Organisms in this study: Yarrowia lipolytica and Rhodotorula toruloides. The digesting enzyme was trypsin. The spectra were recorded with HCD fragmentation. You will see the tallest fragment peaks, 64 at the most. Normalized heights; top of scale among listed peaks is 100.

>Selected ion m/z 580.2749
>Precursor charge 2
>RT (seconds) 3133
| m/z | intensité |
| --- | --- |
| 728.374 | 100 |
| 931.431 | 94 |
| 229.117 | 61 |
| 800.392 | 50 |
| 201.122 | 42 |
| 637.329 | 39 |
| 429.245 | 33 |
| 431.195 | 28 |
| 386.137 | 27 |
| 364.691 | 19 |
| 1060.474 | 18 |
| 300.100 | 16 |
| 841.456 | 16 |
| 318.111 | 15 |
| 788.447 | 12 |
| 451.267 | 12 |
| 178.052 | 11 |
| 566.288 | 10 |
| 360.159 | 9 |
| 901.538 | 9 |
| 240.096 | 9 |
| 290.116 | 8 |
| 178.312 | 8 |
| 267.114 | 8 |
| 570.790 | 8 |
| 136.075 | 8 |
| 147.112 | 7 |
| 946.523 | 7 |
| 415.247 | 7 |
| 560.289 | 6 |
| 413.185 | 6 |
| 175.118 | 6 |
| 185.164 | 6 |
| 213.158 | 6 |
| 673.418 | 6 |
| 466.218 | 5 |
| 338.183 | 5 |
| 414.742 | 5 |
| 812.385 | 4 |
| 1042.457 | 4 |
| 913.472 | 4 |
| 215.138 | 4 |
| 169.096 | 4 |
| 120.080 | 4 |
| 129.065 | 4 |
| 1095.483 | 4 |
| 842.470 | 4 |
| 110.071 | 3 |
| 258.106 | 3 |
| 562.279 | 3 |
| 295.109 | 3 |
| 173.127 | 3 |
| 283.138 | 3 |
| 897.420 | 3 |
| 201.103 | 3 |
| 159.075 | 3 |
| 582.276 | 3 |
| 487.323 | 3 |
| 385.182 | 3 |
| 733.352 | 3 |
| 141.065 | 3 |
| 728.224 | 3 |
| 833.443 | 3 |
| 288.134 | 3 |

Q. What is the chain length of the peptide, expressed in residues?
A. Its length is 9 residues.

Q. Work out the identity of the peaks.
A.
931.431	y7
229.117	b2
800.392	y6
201.122	a2
637.329	y5
1060.474	y8
451.267	y3
566.288	y4
360.159	b3
267.114	MY-CO internal
136.075	imm. Y
175.118	y1
466.218	y7^2
338.183	y2
1042.457	y8-H2O
295.109	MY internal

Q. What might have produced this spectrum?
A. VEMYADLYR
Assignment confidence: 99%

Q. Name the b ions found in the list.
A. b2 and b3.

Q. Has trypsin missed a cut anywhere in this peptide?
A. No.